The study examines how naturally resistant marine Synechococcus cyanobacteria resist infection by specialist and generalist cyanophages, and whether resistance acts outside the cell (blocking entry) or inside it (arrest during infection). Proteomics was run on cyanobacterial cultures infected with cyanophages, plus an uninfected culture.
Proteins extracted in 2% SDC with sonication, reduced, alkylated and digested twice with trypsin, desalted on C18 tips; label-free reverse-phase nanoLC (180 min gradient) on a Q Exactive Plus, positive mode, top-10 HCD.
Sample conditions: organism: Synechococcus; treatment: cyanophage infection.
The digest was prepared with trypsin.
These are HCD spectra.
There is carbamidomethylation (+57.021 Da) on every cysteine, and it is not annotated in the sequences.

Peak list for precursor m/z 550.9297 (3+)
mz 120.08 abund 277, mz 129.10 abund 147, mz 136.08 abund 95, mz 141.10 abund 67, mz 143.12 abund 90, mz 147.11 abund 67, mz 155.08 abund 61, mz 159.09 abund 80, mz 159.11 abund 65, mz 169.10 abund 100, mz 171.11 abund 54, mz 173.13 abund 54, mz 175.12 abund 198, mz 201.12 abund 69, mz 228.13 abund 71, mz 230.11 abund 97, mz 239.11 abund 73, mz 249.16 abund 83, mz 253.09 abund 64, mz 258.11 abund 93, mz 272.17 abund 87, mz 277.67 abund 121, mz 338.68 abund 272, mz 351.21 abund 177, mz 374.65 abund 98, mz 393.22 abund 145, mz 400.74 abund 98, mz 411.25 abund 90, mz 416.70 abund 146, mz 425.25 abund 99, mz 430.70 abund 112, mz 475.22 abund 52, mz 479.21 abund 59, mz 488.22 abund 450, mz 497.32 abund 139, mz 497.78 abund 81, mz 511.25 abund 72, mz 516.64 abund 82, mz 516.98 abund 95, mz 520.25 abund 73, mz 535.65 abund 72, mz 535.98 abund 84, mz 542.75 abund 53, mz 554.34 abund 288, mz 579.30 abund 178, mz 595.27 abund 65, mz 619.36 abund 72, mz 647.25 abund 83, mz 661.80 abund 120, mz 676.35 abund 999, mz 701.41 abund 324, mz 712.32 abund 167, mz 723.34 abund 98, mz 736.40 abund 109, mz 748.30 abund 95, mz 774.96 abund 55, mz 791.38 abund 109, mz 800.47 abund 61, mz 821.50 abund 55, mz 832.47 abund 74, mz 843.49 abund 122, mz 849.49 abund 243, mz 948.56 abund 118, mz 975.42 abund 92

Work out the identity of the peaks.
676.35 → y5
488.22 → b9++
120.08 → imm. F
338.68 → y5++
175.12 → y1
579.30 → y4
712.32 → y11++
393.22 → y3
661.80 → y10++
430.70 → b8++
791.38 → y6
723.34 → b7
230.11 → internal EQ-CO
258.11 → internal EQ
975.42 → b9
143.12 → internal GI-CO
159.09 → imm. W
239.11 → internal TH
228.13 → b3
595.27 → b6
253.09 → internal HD
479.21 → b9-H2O++
171.11 → internal GI
475.22 → y11+++

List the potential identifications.
GGITHEQHDPWAFR
Estimated probability: 0.99
Further peaks fit a co-eluting peptide: TPLRPGGGIVFGPKPR, charge 3, m/z 550.33; its peaks: y2 272.17, y4 497.32, y5 554.34, y6 701.41, b8 736.40, y7 800.47, b9 849.49, b10 948.56